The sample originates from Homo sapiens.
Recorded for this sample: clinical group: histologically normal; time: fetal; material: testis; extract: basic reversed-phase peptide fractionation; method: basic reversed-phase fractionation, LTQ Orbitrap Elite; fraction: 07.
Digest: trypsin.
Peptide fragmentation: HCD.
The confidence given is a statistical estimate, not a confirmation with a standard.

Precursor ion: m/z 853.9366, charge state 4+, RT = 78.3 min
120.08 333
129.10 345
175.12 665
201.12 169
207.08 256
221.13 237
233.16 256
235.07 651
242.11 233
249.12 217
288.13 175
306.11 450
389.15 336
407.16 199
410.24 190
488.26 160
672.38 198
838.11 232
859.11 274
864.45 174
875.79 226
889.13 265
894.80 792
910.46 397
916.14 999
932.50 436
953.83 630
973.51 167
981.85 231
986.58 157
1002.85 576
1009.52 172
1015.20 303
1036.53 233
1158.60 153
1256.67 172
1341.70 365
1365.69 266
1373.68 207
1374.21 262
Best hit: MSSTFIGNSTAIQELFKRISEQFTAM(+15.99)FRR
Confidence: 0.90
Calculated monoisotopic mass: 3411.7068 Da
Precursor mass error: +3.1 ppm
Bonds covered: 8 of 28
From protein: Tubulin beta-3 chain (TUBB3, Q13509)
Order taken from the database: M1-S3, G7-N8, S9-A11, I12-E14, L15-R28
Peak identities:
- 120.08: F immonium
- 175.12: y1
- 201.12: internal IS
- 221.13: internal TF-CO
- 249.12: internal TF
- 306.11: b3
- 389.15: b4-H2O
- 407.16: b4
- 859.11: y21 3+
- 916.14: y23 3+
- 953.83: y24 3+
- 973.51: y15 2+
- 1002.85: y25 3+
- 1036.53: y26 3+
- 1158.60: y18 2+
- 1341.70: y23-CH4SO 2+
- 1373.68: y23 2+